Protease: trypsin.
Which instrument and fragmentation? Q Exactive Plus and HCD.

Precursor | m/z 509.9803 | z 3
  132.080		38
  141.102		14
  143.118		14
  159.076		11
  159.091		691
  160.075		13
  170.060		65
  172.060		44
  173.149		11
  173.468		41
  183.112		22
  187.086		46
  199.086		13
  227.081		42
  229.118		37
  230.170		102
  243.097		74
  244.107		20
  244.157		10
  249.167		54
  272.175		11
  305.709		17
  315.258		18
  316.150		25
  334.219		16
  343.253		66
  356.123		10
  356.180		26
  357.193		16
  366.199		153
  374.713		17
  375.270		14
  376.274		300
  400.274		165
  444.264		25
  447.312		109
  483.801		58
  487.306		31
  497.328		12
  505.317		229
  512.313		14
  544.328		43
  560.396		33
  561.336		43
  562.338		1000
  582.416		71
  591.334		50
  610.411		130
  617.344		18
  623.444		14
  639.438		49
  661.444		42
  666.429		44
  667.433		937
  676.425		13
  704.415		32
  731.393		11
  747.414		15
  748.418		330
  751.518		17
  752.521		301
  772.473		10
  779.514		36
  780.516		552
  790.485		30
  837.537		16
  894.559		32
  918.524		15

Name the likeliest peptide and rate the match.
[+229.1629]-LGPLGLWGEK[+229.1629] (0.99)

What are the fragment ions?
376.274 -> y1, 505.317 -> y2, 562.338 -> y3, 748.418 -> y4, 374.713 -> y4++, 918.524 -> y6, 343.253 -> b1, 400.274 -> b2, 497.328 -> b3, 610.411 -> b4, 667.433 -> b5, 780.516 -> b6, 487.306 -> y2-H2O, 244.157 -> y2-H2O++, 544.328 -> y3-H2O, 731.393 -> y4-NH3, 366.199 -> y4-NH3++, 315.258 -> a1, 582.416 -> a4, 639.438 -> a5, 752.521 -> a6, 244.107 -> WG internal, 357.193 -> GLW internal, 159.091 -> imm W, 230.170 -> tag ion

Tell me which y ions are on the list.
y1, y2, y3, y4 and y6.

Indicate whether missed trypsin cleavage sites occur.
There are none.

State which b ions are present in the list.
b1, b2, b3, b4, b5 and b6.

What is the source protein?
Putative phosphate metabolism protein (CTHT_0037950, G0S887, Chaetomium thermophilum), residues 298 to 307.